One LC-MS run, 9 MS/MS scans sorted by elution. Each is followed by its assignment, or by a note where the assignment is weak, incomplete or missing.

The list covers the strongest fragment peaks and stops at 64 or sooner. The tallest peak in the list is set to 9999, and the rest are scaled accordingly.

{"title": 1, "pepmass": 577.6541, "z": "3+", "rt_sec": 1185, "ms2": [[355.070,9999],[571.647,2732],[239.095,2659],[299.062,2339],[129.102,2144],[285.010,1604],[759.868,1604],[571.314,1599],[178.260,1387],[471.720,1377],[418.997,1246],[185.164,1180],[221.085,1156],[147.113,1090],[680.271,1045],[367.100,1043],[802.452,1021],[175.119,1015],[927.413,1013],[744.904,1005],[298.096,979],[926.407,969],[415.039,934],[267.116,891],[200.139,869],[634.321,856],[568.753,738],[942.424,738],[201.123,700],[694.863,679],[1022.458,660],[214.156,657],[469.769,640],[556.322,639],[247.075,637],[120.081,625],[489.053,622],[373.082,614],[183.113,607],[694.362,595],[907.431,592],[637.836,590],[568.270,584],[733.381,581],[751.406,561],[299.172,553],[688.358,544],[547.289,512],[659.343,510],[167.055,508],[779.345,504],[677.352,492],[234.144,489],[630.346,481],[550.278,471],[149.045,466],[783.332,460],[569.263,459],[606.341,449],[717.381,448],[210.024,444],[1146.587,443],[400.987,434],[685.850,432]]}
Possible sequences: {"QILTKGEVQVSDKER via the M+1 peak": "high"}
Bonds covered: 8 of 14
Residues the ladder does not order: Q1-I2, G6-Q9, D12-E14
Fragment matches: 175.119 is y1; 214.156 is a2; 547.289 is y4; 571.314 is p-H2O(3+); 571.647 is p-NH3(3+); 634.321 is y5; 637.836 is y11(2+); 688.358 is y12(2+); 733.381 is y6; 744.904 is y13(2+); 1146.587 is y10

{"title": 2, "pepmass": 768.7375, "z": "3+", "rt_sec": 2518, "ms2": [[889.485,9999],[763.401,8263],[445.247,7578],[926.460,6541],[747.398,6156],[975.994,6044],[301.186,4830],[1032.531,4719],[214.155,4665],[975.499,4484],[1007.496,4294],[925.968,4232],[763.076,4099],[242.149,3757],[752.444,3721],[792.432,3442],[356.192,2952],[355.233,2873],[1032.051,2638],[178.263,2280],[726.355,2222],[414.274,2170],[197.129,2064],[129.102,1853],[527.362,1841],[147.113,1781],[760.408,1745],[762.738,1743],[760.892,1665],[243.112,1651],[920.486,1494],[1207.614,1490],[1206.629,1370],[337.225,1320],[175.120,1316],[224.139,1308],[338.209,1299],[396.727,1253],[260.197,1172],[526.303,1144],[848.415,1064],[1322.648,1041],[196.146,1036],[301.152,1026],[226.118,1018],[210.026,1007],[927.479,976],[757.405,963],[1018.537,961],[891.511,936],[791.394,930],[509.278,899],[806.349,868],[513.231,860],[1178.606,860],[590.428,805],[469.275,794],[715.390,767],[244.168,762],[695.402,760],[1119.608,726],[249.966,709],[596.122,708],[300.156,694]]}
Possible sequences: {"QLIVGVNKMDSTEPPYSQK[+14.0157]R": "very low"}
Fragment matches: 175.120 is y1; 214.155 is a2; 224.139 is b2-H2O; 242.149 is b2; 337.225 is b3-H2O; 338.209 is b3-NH3; 355.233 is b3; 396.727 is y6(2+); 445.247 is y7(2+); 762.738 is p-H2O(3+); 763.076 is p-NH3(3+); 792.432 is y6; 889.485 is y7; 925.968 is y16(2+); 975.499 is y17(2+); 975.994 is y17(2+) iso1; 1018.537 is y8; 1032.051 is y18(2+); 1206.629 is y10

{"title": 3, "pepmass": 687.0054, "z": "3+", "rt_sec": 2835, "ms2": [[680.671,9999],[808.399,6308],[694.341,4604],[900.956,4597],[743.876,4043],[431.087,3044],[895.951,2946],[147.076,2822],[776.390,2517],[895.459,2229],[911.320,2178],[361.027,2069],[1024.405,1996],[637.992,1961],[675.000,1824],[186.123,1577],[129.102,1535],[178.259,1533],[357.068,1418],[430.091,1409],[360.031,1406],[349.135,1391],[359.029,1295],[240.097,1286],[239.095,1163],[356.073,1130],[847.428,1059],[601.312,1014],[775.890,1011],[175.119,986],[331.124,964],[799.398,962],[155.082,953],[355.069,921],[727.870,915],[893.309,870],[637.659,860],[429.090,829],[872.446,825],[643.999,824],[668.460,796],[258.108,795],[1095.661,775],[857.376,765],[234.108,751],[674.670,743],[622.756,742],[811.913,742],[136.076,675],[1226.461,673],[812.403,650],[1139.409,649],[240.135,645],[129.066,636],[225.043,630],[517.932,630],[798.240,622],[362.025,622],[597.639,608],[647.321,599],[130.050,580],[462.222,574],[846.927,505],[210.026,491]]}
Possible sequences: {"EQGKEVGETLLYYGC[+57.0215]RR via the M+1 peak": "high"}
Bonds covered: 7 of 16
Residues the ladder does not order: E1-Q2, G7-E8, T9-R16
Fragment matches: 136.076 is immonium Y; 175.119 is y1; 240.097 is b2-H2O; 258.108 is b2; 601.312 is y9(2+); 680.671 is p-H2O(3+); 694.341 is y11(2+); 743.876 is y12(2+); 799.398 is y13-H2O(2+); 808.399 is y13(2+); 857.376 is y6-NH3; 872.446 is y14(2+); 900.956 is y15(2+)

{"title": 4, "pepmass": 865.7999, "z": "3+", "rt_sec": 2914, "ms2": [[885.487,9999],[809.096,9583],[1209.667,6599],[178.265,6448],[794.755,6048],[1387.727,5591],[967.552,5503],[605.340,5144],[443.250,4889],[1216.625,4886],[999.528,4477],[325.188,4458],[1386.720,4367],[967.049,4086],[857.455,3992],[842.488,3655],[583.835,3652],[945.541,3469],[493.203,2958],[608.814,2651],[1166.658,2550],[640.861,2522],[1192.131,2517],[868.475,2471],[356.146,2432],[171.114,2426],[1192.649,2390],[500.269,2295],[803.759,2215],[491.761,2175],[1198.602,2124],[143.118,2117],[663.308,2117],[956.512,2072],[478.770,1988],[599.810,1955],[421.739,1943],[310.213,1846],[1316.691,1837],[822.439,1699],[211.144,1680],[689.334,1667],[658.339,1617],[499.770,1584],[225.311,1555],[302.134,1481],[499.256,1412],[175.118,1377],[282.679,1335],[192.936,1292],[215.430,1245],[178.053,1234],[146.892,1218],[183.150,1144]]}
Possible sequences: {"VAPEEHPVLLTEAPLNPK[+43.0058]ANREK": "low"}
Fragment matches: 143.118 is a2; 171.114 is b2; 302.134 is int. TEA; 310.213 is int. PVL; 325.188 is int. PLN; 356.146 is int. PEE; 443.250 is y7(2+); 491.761 is y8-NH3(2+); 493.203 is int. PEEH; 500.269 is y8(2+); 605.340 is y10(2+); 640.861 is y11(2+); 658.339 is b12(2+); 663.308 is b6; 809.096 is y21(3+); 868.475 is y7-NH3; 885.487 is y7; 967.049 is y17(2+); 967.552 is y17(2+) iso1; 999.528 is y8; 1192.649 is y10-NH3; 1209.667 is y10; 1216.625 is b22-NH3(2+); 1386.720 is b13; 1387.727 is b13 iso1

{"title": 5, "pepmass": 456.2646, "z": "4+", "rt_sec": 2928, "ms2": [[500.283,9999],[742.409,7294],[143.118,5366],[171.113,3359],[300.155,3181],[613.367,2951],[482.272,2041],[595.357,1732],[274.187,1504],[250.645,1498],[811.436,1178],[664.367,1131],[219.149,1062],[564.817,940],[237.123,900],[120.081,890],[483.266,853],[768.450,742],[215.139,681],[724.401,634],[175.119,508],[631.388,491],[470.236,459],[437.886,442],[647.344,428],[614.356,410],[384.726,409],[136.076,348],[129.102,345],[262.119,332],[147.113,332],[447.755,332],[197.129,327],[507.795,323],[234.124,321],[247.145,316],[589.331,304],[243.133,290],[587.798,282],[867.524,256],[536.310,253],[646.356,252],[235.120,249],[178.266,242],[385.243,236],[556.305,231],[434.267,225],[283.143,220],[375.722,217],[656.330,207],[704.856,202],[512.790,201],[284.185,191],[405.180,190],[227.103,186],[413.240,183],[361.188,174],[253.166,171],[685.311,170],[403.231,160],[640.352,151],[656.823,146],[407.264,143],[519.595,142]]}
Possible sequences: {"IRPDIVNFVHTNLRK": "very high"}
Bonds covered: 8 of 14
Residues the ladder does not order: I1-D4, T11-R14
Fragment matches: 120.081 is immonium F; 129.102 is y1-H2O; 147.113 is y1; 175.119 is b3-H2O(2+); 253.166 is b2-NH3; 361.188 is int. VNF; 375.722 is y6-H2O(2+); 384.726 is y6(2+); 434.267 is y7(2+); 482.272 is b4; 507.795 is y8(2+); 556.305 is y9-NH3(2+); 564.817 is y9(2+); 595.357 is b5; 614.356 is y10(2+); 631.388 is y5; 768.450 is y6; 867.524 is y7

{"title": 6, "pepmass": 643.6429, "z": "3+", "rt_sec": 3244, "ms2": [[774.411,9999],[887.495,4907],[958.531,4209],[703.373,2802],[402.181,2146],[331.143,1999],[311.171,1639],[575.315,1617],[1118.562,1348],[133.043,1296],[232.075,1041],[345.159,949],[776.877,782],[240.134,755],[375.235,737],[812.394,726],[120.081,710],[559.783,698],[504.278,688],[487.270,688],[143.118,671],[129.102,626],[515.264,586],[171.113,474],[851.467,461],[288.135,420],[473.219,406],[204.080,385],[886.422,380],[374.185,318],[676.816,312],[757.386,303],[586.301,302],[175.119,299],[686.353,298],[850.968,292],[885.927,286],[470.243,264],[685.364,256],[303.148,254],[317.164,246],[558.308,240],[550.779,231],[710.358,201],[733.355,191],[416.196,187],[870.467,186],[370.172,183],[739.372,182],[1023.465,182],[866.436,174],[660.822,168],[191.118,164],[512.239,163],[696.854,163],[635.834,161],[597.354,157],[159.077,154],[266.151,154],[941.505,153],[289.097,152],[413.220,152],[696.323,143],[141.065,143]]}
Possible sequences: {"GTFASLSELHC[+57.0215]DKLHVD": "high"}
Bonds covered: 8 of 16
Residues the ladder does not order: G1-T2, S7-L9, C11-L14, H15-D17
Fragment matches: 120.081 is immonium F; 133.043 is immonium C(cam); 141.065 is b2-H2O; 159.077 is b2; 288.135 is b3-H2O; 370.172 is y3; 512.239 is y8(2+); 559.783 is y9-H2O(2+); 676.816 is y11(2+); 733.355 is y12(2+); 776.877 is y13(2+); 812.394 is y14(2+); 885.927 is y15(2+); 886.422 is y7; 1023.465 is y8

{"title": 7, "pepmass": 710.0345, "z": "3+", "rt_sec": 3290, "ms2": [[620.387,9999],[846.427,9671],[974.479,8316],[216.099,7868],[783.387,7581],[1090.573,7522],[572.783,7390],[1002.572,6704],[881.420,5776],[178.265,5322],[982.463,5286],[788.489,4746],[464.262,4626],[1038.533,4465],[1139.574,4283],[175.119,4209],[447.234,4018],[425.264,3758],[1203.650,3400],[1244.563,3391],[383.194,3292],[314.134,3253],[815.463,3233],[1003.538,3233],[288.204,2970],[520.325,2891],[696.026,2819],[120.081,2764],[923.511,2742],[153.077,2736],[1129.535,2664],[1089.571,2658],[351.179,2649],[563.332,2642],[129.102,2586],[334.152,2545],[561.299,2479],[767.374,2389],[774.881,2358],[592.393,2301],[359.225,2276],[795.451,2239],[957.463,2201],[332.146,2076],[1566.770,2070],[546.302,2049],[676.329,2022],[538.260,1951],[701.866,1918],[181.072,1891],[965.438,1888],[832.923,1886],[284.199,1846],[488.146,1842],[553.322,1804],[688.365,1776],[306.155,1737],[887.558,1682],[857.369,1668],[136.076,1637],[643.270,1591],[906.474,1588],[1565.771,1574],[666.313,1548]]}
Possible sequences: {"[+43.0058]-HGLLVPNNTTDQELQHIR": "high"}
Bonds covered: 12 of 17
Residues the ladder does not order: G2-L3, P6-T9, E13-L14
Fragment matches: 153.077 is a1; 175.119 is y1; 181.072 is b1; 284.199 is int. GLL; 288.204 is y2; 351.179 is b3; 425.264 is y3; 464.262 is b4; 553.322 is y4; 563.332 is b5; 643.270 is int. PNNTTD; 774.881 is y13-NH3(2+); 783.387 is y13(2+); 795.451 is y6; 832.923 is y14(2+); 906.474 is y7-NH3; 923.511 is y7; 1038.533 is y8; 1090.573 is b10; 1139.574 is y9; 1565.771 is y13; 1566.770 is y13 iso1

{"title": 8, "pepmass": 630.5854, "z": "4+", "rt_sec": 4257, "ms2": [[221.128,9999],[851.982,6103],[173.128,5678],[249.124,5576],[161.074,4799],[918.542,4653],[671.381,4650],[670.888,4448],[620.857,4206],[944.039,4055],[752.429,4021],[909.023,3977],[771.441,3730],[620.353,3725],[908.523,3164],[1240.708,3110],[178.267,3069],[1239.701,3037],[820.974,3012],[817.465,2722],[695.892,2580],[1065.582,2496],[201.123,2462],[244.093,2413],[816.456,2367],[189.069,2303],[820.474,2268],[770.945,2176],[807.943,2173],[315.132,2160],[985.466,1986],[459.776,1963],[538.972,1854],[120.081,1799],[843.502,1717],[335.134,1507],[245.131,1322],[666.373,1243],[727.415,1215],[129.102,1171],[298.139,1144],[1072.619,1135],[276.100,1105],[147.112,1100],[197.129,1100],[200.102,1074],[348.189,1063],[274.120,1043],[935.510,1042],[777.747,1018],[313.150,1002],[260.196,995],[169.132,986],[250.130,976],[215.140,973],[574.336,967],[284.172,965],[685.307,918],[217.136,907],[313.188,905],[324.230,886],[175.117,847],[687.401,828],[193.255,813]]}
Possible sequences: {"GMSIDQALAQLEFNDKKGAQIIK via the M+1 peak": "high"}
Bonds covered: 11 of 22
Residues the ladder does not order: G1-M2, D5-Q6, E12-I21
Fragment matches: 120.081 is immonium F; 129.102 is y1-H2O; 147.112 is y1; 161.074 is a2; 189.069 is b2; 260.196 is y2; 276.100 is b3; 313.188 is int. QAL; 315.132 is int. DQA; 685.307 is b7-H2O; 695.892 is y12(2+); 752.429 is y13(2+); 807.943 is y14-NH3(2+); 816.456 is y14(2+); 851.982 is y15(2+); 908.523 is y16(2+); 909.023 is y16(2+) iso1; 935.510 is y17-NH3(2+); 944.039 is y17(2+); 1065.582 is y19(2+)

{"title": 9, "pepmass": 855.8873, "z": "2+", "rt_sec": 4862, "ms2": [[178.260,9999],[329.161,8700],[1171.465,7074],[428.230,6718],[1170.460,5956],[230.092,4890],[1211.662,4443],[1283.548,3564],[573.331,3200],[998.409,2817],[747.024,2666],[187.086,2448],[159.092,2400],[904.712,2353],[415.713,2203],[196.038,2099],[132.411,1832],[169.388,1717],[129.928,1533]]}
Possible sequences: {"[+43.0058]-WVVIGDENYGEGSSR": "low"}
Fragment matches: 159.092 is immonium W; 230.092 is b1; 329.161 is b2; 428.230 is b3; 998.409 is y9; 1170.460 is y11; 1171.465 is y11 iso1; 1283.548 is y12

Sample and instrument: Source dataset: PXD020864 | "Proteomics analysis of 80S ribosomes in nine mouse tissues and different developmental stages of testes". Source species: Mus musculus. Experimental condition: material: kidney; time: adult; extract: 80S ribosome (monosome) proteins. Digested with trypsin. How were the spectra acquired? On Orbitrap Fusion Lumos, using HCD.